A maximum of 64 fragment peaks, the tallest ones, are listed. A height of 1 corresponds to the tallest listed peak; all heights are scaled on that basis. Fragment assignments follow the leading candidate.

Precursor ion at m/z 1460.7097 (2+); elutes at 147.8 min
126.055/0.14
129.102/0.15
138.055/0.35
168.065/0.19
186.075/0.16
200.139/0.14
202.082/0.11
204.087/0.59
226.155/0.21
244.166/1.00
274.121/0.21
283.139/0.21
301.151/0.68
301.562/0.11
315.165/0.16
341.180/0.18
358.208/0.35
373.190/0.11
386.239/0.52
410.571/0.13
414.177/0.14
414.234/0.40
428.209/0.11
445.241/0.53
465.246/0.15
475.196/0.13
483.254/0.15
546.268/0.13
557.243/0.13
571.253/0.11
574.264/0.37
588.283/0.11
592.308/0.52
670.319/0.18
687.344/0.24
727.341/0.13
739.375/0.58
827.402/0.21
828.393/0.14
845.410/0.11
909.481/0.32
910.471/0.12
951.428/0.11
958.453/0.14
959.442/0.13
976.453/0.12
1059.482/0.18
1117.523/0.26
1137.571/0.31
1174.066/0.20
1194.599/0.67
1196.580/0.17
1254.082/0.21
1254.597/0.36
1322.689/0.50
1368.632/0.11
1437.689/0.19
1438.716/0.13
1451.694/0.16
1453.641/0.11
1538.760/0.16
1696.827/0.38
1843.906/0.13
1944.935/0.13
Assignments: y1-H2O (129.102) | int(SN) (202.082) | y2-H2O (226.155) | y2 (244.166) | int(IC(+57.02)) (274.121) | b3-H2O (283.139) | b3 (301.151) | int(SNI) (315.165) | y3-NH3 (341.180) | y3 (358.208) | a4 (386.239) | b4 (414.234) | y4-NH3 (428.209) | y4 (445.241) | int(GLFF) (465.246) | int(SNIC(+57.02)) (475.196) | a5 (546.268) | b5-NH3 (557.243) | b5 (574.264) | y5 (592.308) | b6-NH3 (670.319) | b6 (687.344) | b7-NH3 (727.341) | y6 (739.375) | b8-H2O (827.402) | b8-NH3 (828.393) | b8 (845.410) | y8 (909.481) | b9-H2O (958.453) | b9-NH3 (959.442) | b9 (976.453) | b10-H2O (1059.482) | y21++ (1117.523) | y10 (1137.571) | y22++ (1174.066) | y11 (1194.599) | y23++ (1254.082) | y12 (1322.689) | precursor-H2O++ (1451.694) | y14 (1538.760) | y16 (1696.827) | y17 (1843.906) | y18 (1944.935)
Best candidate: VSNIC(+57.02)LGTMTFGTTDKGPMGLFFSNPK - 99%
Modifications: carbamidomethylation on C5
Monoisotopic mass: 2919.3969 Da
Precursor error: +2.7 ppm
Explained intensity: 76%
Cleavages seen: 18 of 26
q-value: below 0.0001
Source protein: NADP-dependent oxidoreductase domain-containing protein (DPMN_070776, A0A9D4BVX2)
Residues the ladder does not order: V1-N3, G7-T8, G12-T13, T14-D15, P18-M19, G20-L21, P26-K27

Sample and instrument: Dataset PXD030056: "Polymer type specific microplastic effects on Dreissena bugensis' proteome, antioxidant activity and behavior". The sample was taken from Dreissena rostriformis bugensis. Protease for the digest: trypsin. MS instrument: Q Exactive HF-X.